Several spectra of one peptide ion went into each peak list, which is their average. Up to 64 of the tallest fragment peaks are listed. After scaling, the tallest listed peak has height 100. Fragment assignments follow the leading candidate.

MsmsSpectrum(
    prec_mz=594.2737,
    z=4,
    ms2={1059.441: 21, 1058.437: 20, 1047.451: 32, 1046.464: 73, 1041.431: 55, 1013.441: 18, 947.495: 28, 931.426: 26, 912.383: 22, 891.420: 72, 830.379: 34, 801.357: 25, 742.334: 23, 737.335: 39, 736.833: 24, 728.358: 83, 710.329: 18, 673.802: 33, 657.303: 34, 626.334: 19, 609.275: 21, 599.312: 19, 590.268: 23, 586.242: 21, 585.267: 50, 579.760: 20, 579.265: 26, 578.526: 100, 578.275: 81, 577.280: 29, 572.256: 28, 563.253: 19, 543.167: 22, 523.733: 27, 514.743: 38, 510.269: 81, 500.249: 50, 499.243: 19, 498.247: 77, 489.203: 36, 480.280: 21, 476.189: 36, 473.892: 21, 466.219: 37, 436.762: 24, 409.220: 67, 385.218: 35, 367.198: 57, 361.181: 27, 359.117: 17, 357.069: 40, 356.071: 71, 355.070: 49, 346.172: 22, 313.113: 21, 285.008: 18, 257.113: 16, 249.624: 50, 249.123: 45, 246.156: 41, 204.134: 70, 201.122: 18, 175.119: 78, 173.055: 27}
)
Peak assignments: y1 +R 175.119 | y3 +AD 361.181 | y4 +H 498.247 | y4^2 249.624 | y5 +K 626.334 | y10^2 609.275 | y11^2 +E 673.802 | y12^2 +H 742.334 | b3 +RLN(deam) 385.218 | b4 +D 500.249 | b5 +V 599.312 | b6 +E 728.358 | b7 +Y 891.420 | b8^2 +H 514.743 | b9^2 +E 579.265 | b12^2 +SID 736.833 | b13^2 +E 801.357 | y10-CH4SO^2 577.280 | y12-CH4SO^2 710.329 | precursor-CH4SO^4 578.275 | y4+i 499.243 | precursor-CH4SO^4+i 578.526 | b9^2+i 579.760 | b12^2+i 737.335
Peptide call: RLN(deam)DVEYHESIDEM(ox)KHADR (firm)
Molecular formula: C98H152N30O37S
Calculated monoisotopic mass: 2373.0655 Da

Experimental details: The analysed material came from Escherichia coli. Method used for fragmentation: HCD.